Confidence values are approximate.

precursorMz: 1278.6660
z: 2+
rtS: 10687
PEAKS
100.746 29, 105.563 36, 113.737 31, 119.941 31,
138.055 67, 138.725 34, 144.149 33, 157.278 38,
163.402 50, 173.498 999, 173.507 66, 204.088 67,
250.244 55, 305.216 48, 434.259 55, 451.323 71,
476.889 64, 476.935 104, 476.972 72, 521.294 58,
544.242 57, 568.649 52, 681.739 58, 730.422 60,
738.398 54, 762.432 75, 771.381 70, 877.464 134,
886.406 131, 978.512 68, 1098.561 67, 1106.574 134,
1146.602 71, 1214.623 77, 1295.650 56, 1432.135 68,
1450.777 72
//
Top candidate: (tmtpro)-ESLQDTQPVGVLVDC(cam)C(cam)K(tmtpro) (confidence 99%)
Mods: a TMTpro tag on the N-terminus, carbamidomethylation on C15, carbamidomethylation on C16 and a TMTpro tag on K17
Calculated monoisotopic mass: 2555.3221 Da
Backbone bonds with an ion: 10 of 16
Protein's organism: Mus musculus
Precursor neutral mass: 2555.317 Da
Ions assigned: 305.216 [tag ion], 434.259 [b1], 451.323 [y1], 521.294 [b2], 762.432 [b4], 771.381 [y3], 877.464 [b5], 886.406 [y4], 978.512 [b6], 1098.561 [y6], 1106.574 [b7], 1450.777 [y10]

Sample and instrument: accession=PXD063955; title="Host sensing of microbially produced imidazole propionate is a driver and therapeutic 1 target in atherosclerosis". Taxon: Mus musculus. Protease for the digest: trypsin. Instrument = Orbitrap Fusion; fragmentation = HCD.